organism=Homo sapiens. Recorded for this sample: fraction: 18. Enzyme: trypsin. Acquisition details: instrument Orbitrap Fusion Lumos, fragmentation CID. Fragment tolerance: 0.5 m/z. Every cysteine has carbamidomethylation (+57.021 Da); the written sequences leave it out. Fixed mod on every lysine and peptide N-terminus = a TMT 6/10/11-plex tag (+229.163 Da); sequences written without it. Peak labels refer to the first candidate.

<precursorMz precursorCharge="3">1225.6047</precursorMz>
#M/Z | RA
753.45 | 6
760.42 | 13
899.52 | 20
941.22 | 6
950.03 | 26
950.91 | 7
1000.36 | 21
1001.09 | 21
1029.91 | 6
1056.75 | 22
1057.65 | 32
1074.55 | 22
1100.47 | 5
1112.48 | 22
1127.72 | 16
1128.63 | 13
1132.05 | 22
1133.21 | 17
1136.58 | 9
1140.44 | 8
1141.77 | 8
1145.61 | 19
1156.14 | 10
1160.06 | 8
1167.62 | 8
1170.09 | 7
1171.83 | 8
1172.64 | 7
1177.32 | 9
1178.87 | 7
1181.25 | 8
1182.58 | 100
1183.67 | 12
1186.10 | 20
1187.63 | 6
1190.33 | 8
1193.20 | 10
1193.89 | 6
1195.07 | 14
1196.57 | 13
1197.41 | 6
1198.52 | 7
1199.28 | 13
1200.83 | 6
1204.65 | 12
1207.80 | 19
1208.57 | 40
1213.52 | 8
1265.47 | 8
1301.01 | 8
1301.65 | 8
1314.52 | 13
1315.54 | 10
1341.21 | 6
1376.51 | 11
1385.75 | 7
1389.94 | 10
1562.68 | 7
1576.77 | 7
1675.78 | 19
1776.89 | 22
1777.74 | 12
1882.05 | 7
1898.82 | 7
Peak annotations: 753.45 is y4 | 950.03 is y15^2+ | 1000.36 is y16^2+ | 1074.55 is b8 | 1112.48 is y7 | 1136.58 is b20-18^2+ | 1145.61 is b9 | 1156.14 is y19-18^2+ | 1181.25 is b21^2+ | 1196.57 is y8-17 | 1197.41 is y8-17 isotope | 1204.65 is a10 | 1213.52 is y8 | 1265.47 is y21^2+ | 1301.01 is y22^2+ | 1314.52 is y9 | 1315.54 is y9 isotope | 1385.75 is y10 | 1562.68 is b13 | 1576.77 is b28-18^2+ | 1675.78 is b14 | 1776.89 is b15 | 1777.74 is b15 isotope | 1898.82 is y15
Plausible peptides:
1. SVNSGTWIASNSELTPSESLATTDDETFEK [90%]
PTMs: only the fixed ones | Formula: C152[13C]8H250N36[15N]2O60 | Calculated mass: 3673.7889 Da | Share of listed intensity explained: 34% | Cleavages seen: 10 of 29 | Species: Homo sapiens | Measured neutral mass: 3673.792 Da